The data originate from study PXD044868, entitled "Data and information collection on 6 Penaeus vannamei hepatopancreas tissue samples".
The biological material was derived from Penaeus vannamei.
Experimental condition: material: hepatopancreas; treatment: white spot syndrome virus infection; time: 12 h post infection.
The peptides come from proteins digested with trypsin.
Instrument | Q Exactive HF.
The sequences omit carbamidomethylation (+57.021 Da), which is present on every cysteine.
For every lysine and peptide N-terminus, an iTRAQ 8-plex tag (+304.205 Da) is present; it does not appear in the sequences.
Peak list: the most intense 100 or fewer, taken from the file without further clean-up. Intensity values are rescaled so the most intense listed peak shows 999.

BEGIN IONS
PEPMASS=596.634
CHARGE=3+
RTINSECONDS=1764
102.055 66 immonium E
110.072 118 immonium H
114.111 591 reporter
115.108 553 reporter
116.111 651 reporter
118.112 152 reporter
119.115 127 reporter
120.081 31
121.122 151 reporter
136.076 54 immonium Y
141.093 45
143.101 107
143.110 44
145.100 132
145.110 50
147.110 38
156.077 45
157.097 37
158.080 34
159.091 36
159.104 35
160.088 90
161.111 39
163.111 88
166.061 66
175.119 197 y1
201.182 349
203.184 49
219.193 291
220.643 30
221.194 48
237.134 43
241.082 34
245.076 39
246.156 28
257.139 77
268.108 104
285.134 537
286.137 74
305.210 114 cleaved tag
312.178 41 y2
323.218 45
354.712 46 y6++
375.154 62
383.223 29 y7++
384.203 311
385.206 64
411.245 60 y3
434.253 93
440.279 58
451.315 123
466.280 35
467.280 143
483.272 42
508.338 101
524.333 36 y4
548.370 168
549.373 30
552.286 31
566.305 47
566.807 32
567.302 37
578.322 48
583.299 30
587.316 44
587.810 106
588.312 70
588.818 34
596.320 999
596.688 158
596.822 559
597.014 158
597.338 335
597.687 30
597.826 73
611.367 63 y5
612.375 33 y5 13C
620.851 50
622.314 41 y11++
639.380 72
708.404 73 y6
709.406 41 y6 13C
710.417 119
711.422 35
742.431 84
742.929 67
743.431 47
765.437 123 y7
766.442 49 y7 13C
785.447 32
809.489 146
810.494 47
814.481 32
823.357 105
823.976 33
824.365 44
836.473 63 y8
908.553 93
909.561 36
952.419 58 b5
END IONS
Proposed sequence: Q(-17.03)EYDEAGPSIVHR 70% or other 30%